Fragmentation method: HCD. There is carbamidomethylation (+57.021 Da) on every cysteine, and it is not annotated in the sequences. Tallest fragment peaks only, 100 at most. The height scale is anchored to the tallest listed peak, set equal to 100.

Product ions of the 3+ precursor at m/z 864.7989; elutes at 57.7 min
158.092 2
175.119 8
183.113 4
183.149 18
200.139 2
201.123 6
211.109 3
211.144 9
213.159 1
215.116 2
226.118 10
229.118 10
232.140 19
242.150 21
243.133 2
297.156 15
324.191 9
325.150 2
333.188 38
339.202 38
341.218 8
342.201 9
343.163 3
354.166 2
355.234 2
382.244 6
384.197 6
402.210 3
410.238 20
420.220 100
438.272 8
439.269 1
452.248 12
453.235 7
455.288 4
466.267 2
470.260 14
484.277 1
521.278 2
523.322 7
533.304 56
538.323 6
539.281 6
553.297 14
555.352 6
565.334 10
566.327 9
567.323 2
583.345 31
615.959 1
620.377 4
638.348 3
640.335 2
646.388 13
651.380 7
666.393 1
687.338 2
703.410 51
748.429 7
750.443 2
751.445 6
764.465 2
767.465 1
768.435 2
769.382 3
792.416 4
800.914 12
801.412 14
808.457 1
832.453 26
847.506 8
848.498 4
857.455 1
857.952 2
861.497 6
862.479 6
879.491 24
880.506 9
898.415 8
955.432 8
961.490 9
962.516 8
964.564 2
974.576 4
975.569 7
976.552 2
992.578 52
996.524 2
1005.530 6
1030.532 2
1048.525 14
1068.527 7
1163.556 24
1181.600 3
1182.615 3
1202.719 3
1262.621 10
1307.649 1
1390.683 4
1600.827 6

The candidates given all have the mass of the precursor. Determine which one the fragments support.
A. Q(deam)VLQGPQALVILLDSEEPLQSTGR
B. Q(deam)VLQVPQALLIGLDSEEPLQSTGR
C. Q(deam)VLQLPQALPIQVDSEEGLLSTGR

C
Matched b and y ion counts: 7 for A, 8 for B and 25 for C.

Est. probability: 95%
Annotation: 175.119 y1 | 232.140 y2 | 333.188 y3 | 420.220 y4 | 533.304 y5 | 646.388 y6 | 703.410 y7 | 832.453 y8 | 961.490 y9 | 1048.525 y10 | 1163.556 y11 | 1262.621 y12 | 1390.683 y13 | 1600.827 y15 | 800.914 y15^2+ | 857.455 y16^2+ | 1005.530 y19^2+ | 229.118 b2 | 342.201 b3 | 470.260 b4 | 583.345 b5 | 808.457 b7 | 879.491 b8 | 992.578 b9 | 1202.719 b11 | 158.092 y1-NH3 | 215.116 y2-NH3 | 402.210 y4-H2O | 687.338 y13-NH3^2+ | 996.524 y19-H2O^2+ | 211.109 b2-H2O | 324.191 b3-H2O | 452.248 b4-H2O | 453.235 b4-NH3 | 565.334 b5-H2O | 974.576 b9-H2O | 201.123 a2 | 555.352 a5 | 183.149 int LP-CO | 211.144 int LP | 213.159 int VL | 226.118 int PQ | 242.150 int LQ | 297.156 int PQA | 339.202 int QLP | 341.218 int VLQ | 343.163 int QVD | 355.234 int LQL | 410.238 int LPQA | 438.272 int PIQV | 553.297 int PIQVD | 620.377 int PQALPI | 640.335 int PIQVDS | 801.412 y15^2+ isotope | 857.952 y16^2+ isotope